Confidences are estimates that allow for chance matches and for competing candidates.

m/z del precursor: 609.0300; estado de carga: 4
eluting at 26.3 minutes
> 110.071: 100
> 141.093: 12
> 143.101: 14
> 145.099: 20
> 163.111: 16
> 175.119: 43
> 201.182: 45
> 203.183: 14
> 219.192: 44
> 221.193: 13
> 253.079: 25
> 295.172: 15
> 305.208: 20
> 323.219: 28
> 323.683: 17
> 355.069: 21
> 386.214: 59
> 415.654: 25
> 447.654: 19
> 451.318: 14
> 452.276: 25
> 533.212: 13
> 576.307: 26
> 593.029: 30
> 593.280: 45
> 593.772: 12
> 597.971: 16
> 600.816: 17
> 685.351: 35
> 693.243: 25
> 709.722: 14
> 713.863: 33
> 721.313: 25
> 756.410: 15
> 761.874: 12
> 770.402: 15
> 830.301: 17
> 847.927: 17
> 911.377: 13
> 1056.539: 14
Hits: no confident match

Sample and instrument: The sample comes from Penaeus vannamei. Recorded for this sample: material: hepatopancreas; treatment: white spot syndrome virus infection; time: 12 h post infection. The proteins were cleaved with trypsin. Instrument of acquisition: Q Exactive HF.